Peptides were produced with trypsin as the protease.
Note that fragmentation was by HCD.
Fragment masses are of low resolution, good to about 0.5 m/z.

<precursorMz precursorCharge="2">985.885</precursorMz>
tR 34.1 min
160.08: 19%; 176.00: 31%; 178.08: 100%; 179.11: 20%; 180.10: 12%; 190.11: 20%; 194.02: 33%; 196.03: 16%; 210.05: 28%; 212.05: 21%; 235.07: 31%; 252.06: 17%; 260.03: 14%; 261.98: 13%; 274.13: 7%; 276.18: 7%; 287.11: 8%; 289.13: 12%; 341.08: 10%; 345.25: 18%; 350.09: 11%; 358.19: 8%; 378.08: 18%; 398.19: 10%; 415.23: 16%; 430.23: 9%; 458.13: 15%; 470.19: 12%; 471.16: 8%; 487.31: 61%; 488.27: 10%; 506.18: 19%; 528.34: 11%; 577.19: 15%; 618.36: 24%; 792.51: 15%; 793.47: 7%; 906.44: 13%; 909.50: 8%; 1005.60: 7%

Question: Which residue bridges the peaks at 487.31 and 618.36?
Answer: Spacing 131.05 -> methionine (M), residue mass 131.04.

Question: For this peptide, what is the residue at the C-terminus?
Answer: Lysine, written K.

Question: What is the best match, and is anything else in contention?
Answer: {"(+57.02)-C(+57.02)C(+57.02)QAGC(+57.02)ATVC(+57.02)QMPNEK": "90%"}

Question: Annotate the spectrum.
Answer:
- a1, 190.11
- y2, 276.18
- a2, 350.09
- b2, 378.08
- y4-NH3, 470.19
- y4, 487.31
- b3, 506.18
- b4, 577.19
- y5, 618.36
- y7, 906.44
- y8, 1005.60

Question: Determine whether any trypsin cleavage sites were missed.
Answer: Zero missed sites.

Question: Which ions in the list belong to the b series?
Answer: b2, b3 and b4.